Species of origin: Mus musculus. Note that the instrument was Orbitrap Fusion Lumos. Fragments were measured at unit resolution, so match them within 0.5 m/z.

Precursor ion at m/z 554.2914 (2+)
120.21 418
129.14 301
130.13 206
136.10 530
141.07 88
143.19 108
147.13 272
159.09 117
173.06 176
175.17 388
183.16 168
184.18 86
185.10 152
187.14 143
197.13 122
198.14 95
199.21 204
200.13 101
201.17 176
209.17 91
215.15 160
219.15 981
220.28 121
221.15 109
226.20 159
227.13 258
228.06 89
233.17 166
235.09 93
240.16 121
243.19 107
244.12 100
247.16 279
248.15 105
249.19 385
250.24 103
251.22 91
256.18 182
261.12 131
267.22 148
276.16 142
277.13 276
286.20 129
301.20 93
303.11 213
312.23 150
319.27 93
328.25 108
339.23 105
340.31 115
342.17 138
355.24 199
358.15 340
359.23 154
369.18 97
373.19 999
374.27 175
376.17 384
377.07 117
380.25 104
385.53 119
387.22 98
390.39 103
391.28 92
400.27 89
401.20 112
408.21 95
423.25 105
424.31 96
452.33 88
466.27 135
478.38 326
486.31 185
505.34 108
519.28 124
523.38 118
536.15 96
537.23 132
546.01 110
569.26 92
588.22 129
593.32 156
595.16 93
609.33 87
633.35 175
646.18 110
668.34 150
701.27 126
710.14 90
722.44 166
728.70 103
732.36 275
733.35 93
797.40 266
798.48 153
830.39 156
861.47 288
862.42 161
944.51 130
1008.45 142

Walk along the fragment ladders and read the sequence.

The neutral mass calculated from the precursor m/z 554.2914 and charge 2+ is 1106.568 Da.

y series from the C-terminal end, starting value H2O + H+ (19.018):
y1 147.13: +128.11 = K/Q
y2 276.16: +129.03 = E
y3 373.19: +97.03 = P
y4 486.31: +113.12 = L/I
y5 633.35: +147.04 = perhaps F, or M(+15.99)
y6 732.36: +99.01 = V
y7 861.47: +129.11 = E
y8 1008.45: +146.98 = F
How far from the last y ion to MH+? 99.13 = V

b ions read from the N-terminal end; the starting point is a proton (1.007):
b2 247.16: +246.15 = perhaps D + M, or F + V, or M(+15.99) + V (order unknown)
b3 376.17: +129.01 = E

From these steps alone: VFEV<gap 147.04>LPE(K/Q). Mass does not tell L from I, so L stands for either.

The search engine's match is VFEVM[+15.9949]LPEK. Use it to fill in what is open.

The gap of 147.04 is M[+15.9949], calculated 147.035.
Calculated mass 1106.568 Da; observed 1106.568 Da.

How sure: very high
Identified fragments: y3+ at 373.19; a2+ at 219.15; immonium F at 120.21; b3+ at 376.17; b3-H2O+ at 358.15; y1-H2O+ at 129.14; y7+ at 861.47; b2+ at 247.16; y6+ at 732.36; y1+ at 147.13; y3-H2O+ at 355.24; y4+ at 486.31; y5+ at 633.35; y3+ iso1 at 374.27; y7+ iso1 at 862.42; y8+ at 1008.45; y2+ at 276.16; b3+ iso1 at 377.07; y6+ iso1 at 733.35